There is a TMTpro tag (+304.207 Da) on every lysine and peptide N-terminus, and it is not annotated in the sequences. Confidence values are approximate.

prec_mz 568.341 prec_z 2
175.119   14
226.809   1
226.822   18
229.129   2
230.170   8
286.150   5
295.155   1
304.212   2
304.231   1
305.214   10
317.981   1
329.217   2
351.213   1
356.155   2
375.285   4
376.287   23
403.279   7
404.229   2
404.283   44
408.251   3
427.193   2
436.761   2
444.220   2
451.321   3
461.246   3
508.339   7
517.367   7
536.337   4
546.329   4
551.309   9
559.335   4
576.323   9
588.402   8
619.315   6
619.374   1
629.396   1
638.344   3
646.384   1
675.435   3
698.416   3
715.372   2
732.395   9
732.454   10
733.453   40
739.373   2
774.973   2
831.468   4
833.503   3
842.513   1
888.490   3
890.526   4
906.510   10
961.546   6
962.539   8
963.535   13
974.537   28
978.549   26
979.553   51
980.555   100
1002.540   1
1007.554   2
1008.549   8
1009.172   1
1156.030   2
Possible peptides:
1. VLASGTGAR - firm, 99%
PTMs: only the fixed ones; Elemental formula: C42[13C]7H87N13[15N]2O15; Calculated monoisotopic mass: 1134.6682 Da; Intensity explained: 28%; Cleavages seen: 8 of 8; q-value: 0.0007; Neutral mass: 1134.667 Da; Residues whose order the peaks leave open: none
Ion assignments: {"404.283": "b1", "376.287": "a1", "175.119": "y1", "732.454": "b5", "305.214": "intact tag", "732.395": "y8", "588.402": "b3", "517.367": "b2", "619.315": "y7", "286.150": "y3-NH3", "559.335": "precursor-H2O^2", "890.526": "b7", "675.435": "b4", "461.246": "y5", "833.503": "b6", "229.129": "y2-NH3", "444.220": "y5-NH3", "715.372": "y8-NH3"}

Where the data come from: Proteins were proteolysed with trypsin. Measured on Orbitrap Fusion Lumos.